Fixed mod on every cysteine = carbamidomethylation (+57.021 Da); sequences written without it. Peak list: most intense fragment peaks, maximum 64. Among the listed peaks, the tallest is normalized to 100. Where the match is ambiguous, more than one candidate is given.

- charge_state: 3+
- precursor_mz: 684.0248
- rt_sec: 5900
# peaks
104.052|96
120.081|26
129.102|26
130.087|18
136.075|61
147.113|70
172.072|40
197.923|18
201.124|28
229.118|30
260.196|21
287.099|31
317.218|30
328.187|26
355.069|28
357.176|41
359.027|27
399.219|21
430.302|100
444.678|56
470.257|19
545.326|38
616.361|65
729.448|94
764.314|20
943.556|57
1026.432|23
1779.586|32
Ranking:
- NGDYTVNMVLDVIADLGIK (prob. 99%)
Molecular formula: C90H148N22O30S; Calculated mass: 2049.0452 Da; Mass error: +3.6 ppm; Explained intensity: 78%; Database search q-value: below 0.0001; From protein: Citrate lyase alpha chain (citF, A0AAE6IU37); Position in protein: 79-97; Residues the ladder does not order: N1-G2, Y4-N7, M8-L10, D11-V12
Ions assigned: 430.302 = y4 | 104.052 = imm. M | 729.448 = y7 | 147.113 = y1 | 616.361 = y6 | 136.075 = imm. Y | 943.556 = y9 | 357.176 = int. ADLG | 172.072 = b2 | 545.326 = y5 | 287.099 = b3 | 317.218 = y3 | 229.118 = int. LD | 201.124 = int. TV | 328.187 = int. VLD | 129.102 = y1-H2O | 260.196 = y2 | 764.314 = b7 | 130.087 = y1-NH3

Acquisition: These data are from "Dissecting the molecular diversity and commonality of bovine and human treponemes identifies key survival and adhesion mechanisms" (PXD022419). Conditions of this sample: material: cell pellet. Proteolytic enzyme: trypsin. What were the spectra measured on? Q Exactive.